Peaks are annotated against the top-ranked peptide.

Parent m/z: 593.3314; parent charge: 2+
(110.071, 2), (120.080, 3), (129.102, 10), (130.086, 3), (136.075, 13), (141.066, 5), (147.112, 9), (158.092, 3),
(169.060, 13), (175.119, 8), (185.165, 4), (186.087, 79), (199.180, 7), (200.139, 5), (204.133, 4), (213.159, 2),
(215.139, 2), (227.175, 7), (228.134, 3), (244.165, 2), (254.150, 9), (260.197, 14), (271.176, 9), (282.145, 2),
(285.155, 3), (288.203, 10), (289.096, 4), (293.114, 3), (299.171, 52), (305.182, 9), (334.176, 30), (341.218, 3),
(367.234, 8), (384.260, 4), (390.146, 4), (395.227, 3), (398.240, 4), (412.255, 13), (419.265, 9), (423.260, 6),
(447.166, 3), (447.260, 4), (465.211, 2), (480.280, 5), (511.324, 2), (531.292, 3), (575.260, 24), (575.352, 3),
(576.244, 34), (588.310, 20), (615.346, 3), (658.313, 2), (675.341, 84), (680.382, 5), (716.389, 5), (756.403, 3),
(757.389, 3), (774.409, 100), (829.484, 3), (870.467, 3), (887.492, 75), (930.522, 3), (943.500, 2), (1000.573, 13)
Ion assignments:
158.09 a2+
169.06 b2-NH3+
175.12 y1+
185.17 internal LV-CO
186.09 b2+
199.18 internal IL-CO
200.14 internal NI-CO
213.16 internal LV
227.18 internal IL
228.13 internal NI
271.18 a3+
282.15 b3-NH3+
288.20 y2+
299.17 b3+
341.22 internal NIL
384.26 a4+
395.23 b4-NH3+
412.26 b4+
511.32 b5+
531.29 y4+
588.31 y5+
658.31 y6-NH3+
675.34 y6+
756.40 y7-H2O+
757.39 y7-NH3+
774.41 y7+
870.47 y8-NH3+
887.49 y8+
1000.57 y9+
Matches:
1) ANILVSGNEIR, 0.99
Modified residues: none; Elemental formula: C50H88N16O17; Intensity explained: 68%; Bonds covered: 8 of 10; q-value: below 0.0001; Taxon: Homo sapiens; Residues whose order the peaks leave open: A1-N2, N8-E9

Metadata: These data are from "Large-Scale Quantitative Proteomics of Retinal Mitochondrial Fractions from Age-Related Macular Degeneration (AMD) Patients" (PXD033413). The sample under study is from Homo sapiens. The protease here was trypsin. What were the spectra measured on? Orbitrap Fusion Lumos.